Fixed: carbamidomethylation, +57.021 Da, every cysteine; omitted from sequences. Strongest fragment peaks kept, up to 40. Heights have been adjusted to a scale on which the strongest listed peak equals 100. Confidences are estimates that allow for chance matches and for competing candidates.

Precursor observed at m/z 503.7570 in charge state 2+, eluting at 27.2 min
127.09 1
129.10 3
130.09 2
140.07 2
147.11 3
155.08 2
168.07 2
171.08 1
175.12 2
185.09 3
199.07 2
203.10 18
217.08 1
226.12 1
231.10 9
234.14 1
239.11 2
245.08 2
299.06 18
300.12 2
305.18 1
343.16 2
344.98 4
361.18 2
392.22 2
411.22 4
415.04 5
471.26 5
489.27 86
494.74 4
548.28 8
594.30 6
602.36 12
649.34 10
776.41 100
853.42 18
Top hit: TESSLPSASK
Match probability: 99%
PTMs: none | Formula: C41H71N11O18 | Calculated mass: 1005.4979 Da | Intensity explained: 73% | Bond coverage: 7 of 9 | Protein match: Myosin-11 (MYH11, P35749)
Annotated peaks: 129.10 y1-H2O; 130.09 y1-NH3; 147.11 y1; 185.09 int(PS); 199.07 int(ES-H2O); 203.10 a2; 217.08 int(ES); 231.10 b2; 234.14 y2; 300.12 b3-H2O; 305.18 y3; 343.16 int(PSAS); 392.22 y4; 471.26 y5-H2O; 489.27 y5; 602.36 y6; 776.41 y8

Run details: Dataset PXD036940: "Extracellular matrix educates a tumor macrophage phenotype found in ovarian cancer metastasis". Taxon: Homo sapiens. Decellularized tissue sections; ECM enriched, solubilized in 8 M urea, reduced, alkylated, Lys-C and trypsin digested; label-free nanoUPLC-MS/MS (Orbitrap), Mascot search. Experimental condition: clinical group: ovarian cancer metastasis; extract: ECM enrichment, urea solubilization, trypsin digest. Enzyme used for proteolysis: trypsin. Run on Q Exactive.